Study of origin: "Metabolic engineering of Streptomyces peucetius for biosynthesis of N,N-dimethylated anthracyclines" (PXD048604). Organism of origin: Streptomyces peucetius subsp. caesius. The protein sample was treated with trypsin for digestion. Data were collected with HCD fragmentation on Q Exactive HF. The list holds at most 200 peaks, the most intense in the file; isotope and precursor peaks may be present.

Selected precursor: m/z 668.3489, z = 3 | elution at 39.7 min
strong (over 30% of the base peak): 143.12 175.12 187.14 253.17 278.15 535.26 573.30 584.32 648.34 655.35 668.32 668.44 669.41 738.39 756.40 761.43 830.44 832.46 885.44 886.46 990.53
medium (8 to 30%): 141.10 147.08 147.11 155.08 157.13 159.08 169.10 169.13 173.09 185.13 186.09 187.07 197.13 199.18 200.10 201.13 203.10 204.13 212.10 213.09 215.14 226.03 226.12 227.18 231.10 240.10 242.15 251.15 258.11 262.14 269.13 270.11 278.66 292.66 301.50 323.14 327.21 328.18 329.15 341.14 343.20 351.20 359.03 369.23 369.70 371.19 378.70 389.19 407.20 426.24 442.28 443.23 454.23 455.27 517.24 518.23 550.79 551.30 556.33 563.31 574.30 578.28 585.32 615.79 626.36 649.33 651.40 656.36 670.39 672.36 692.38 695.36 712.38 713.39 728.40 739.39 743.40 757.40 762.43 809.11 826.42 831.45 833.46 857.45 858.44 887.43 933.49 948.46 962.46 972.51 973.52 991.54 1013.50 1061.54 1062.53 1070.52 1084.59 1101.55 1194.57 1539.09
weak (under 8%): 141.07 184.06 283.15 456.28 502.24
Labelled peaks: 147.11: y1 | 278.15: y2 | 407.20: y3 | 535.26: y4 | 648.34: y5 | 761.43: y6 | 832.46: y7 | 990.53: y9 | 327.21: b2 | 455.27: b3 | 584.32: b4 | 292.66: b4(2+) | 655.35: b5 | 328.18: b5(2+) | 756.40: b6 | 378.70: b6(2+) | 885.44: b7 | 443.23: b7(2+) | 1013.50: b8 | 1070.52: b9 | 389.19: y3-H2O | 517.24: y4-H2O | 518.23: y4-NH3 | 972.51: y9-H2O | 1101.55: y10-NH3 | 550.79: y10-H2O(2+) | 738.39: b6-H2O | 369.70: b6-H2O(2+) | 143.12: a1 | 556.33: a4 | 857.45: a7 | 141.07: internal-GT-H2O | 155.08: internal-AT-H2O | 157.13: internal-AI-CO | 159.08: internal-GT | 173.09: internal-AT | 185.13: internal-AI | 186.09: internal-QG | 199.18: internal-II-CO | 203.10: internal-TE-CO | 213.09: internal-TE-H2O | 227.18: internal-II | 231.10: internal-TE | 240.10: internal-QE-H2O | 242.15: internal-IQ | 258.11: internal-QE | 329.15: internal-QEA | 343.20: internal-GTAI | 371.19: internal-IQE | 502.24: internal-IQEM | 456.28: b3 13C | 551.30: y10-H2O(2+) 13C | 585.32: b4 13C | 656.36: b5 13C | 739.39: b6-H2O 13C | 757.40: b6 13C | 762.43: y6 13C | 833.46: y7 13C | 991.54: y9 13C
Matches:
  [Carbamidomethyl]-LRQEATEQGTAIIQEMK: more likely than not
Measured neutral mass: 2002.025 Da